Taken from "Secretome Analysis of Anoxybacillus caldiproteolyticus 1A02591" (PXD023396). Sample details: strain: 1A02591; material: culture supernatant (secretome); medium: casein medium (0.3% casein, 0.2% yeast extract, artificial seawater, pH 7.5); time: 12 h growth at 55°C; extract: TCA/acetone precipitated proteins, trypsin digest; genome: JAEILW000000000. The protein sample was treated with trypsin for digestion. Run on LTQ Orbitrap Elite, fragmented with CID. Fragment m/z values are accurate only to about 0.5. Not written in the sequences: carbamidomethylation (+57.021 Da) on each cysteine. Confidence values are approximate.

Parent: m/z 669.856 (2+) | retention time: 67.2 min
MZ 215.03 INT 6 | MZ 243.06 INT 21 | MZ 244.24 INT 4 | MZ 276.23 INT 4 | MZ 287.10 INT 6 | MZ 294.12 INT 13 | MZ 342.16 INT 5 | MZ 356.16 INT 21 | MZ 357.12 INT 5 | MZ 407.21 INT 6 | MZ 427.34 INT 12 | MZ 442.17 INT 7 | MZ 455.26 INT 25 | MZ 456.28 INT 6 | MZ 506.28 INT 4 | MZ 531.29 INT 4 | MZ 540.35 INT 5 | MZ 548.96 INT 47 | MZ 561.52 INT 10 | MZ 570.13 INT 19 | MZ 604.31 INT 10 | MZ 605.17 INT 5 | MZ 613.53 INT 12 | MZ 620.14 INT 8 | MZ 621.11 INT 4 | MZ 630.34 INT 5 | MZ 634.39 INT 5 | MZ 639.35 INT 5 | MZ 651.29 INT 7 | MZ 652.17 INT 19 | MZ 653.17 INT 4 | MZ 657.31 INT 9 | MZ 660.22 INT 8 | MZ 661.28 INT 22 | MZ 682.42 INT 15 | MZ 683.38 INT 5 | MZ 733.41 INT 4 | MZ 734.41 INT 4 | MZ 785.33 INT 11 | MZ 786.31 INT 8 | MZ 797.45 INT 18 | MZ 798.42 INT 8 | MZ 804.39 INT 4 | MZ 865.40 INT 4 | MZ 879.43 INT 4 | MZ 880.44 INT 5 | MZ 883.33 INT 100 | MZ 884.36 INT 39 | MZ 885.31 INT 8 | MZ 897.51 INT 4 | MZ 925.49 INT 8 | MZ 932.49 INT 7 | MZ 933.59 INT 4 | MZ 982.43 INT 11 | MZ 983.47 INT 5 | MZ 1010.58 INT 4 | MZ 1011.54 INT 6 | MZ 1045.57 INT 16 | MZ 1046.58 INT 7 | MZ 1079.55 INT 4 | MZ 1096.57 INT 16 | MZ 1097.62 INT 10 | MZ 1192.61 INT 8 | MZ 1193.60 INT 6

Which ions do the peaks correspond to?
y9++ = 548.96; b2 = 243.06; y6 = 797.45; y9 = 1096.57; b9 = 1045.57; y5 = 682.42; y2 = 294.12; y10++ = 613.53; y9 M+1 = 1097.62; y10-H2O++ = 604.31; b6 = 657.31; y7 = 925.49; y6 M+1 = 798.42; b10 = 1192.61; b9 M+1 = 1046.58; b8 = 932.49; y3 = 407.21; b10 M+1 = 1193.60; a2 = 215.03; b6-H2O = 639.35; y5 M+1 = 683.38; b8 M+1 = 933.59; b7 = 804.39; y9-NH3 = 1079.55; y2-H2O = 276.23

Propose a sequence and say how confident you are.
LEGNKDFQIFK
Certainty: 99%

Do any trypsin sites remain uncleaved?
1: after K5.

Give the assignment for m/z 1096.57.
m/z 1096.57 is identified as y9, representing the last 9 residues (GNKDFQIFK), charge 1+.

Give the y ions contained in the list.
y2, y3, y5, y6, y7, y9 and y10.

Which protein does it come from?
Peptide/nickel transport system substrate-binding protein (HNR31_003347, A0A7V9Z9G4), residues 274 to 284.